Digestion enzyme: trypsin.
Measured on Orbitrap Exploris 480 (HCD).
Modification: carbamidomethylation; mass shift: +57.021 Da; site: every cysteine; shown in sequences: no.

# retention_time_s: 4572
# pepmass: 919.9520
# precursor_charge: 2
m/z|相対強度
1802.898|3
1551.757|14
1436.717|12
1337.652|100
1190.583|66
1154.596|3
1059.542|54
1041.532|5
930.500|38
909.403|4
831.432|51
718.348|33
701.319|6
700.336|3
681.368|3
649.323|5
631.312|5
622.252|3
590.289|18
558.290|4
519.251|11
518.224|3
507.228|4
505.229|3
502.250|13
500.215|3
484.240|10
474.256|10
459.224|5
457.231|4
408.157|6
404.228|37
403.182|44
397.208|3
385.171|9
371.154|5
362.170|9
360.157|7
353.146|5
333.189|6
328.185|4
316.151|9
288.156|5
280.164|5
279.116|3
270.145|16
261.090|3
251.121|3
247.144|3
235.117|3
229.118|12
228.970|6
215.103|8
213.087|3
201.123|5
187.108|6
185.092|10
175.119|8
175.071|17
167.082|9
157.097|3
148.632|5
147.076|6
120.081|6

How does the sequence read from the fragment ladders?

For precursor m/z 919.9520 and charge 2+: neutral mass 1837.889 Da.

Start at 19.018 (water plus a proton) and follow the y series from the C-terminus:
y1 175.119: +156.101 = R
y3 333.189: +158.070 = a gap that fits A + S, or G + T (order open)
y4 404.228: +71.039 = A
y5 519.251: +115.023 = D
y6 590.289: +71.038 = A
y7 718.348: +128.059 = Q
y8 831.432: +113.084 = L/I
y9 930.500: +99.068 = V
y10 1059.542: +129.042 = E
y11 1190.583: +131.041 = M
y12 1337.652: +147.069 = F
y13 1436.717: +99.065 = V
y14 1551.757: +115.040 = D
Gap between the last y ion and the whole peptide (MH+): 287.14 = a gap that fits M + R, or T + W (order open)

b series read N-terminus first; origin at a proton (1.007):
b2 175.071: +174.064 = perhaps S + S
b3 288.156: +113.085 = L/I
b4 403.182: +115.026 = D
b5 502.250: +99.068 = V
b6 649.323: +147.073 = F
b8 909.403: +260.080 = a gap that fits E + M (order open)

Result: [174.064]LDVFMEVLQADA[158.070]R, incomplete where a mass is shown. Leu and Ile weigh the same, so both are written L.

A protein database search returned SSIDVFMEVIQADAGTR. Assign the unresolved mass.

SS accounts for the 174.064 gap (calc. 174.064).
GT accounts for the 158.070 gap (calc. 158.069).
Total: 1837.888 Da calculated, 1837.889 Da from the precursor.

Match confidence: 99%
Explained peaks: imm(F) at 120.081, a2 at 147.076, b2 at 175.071, y1 at 175.119, internal DV-CO at 187.108, internal SI at 201.123, internal DV at 215.103, internal ID at 229.118, internal VF at 247.144, internal FM-CO at 251.121, internal ME at 261.090, b3-H2O at 270.145, internal FM at 279.116, b3 at 288.156, internal SID at 316.151, internal IDV at 328.185, y3 at 333.189, internal MEV at 360.157, internal DVF at 362.170, b4-H2O at 385.171, b4 at 403.182, y4 at 404.228, internal FME at 408.157, a5 at 474.256, b5-H2O at 484.240, b5 at 502.250, internal VFME at 507.228, y5 at 519.251, y6 at 590.289, b6-H2O at 631.312, b6 at 649.323, y7-H2O at 700.336, y7-NH3 at 701.319, y7 at 718.348, y8 at 831.432, b8 at 909.403, y9 at 930.500, y10-H2O at 1041.532, y10 at 1059.542, y11 at 1190.583, y12 at 1337.652, y13 at 1436.717, y14 at 1551.757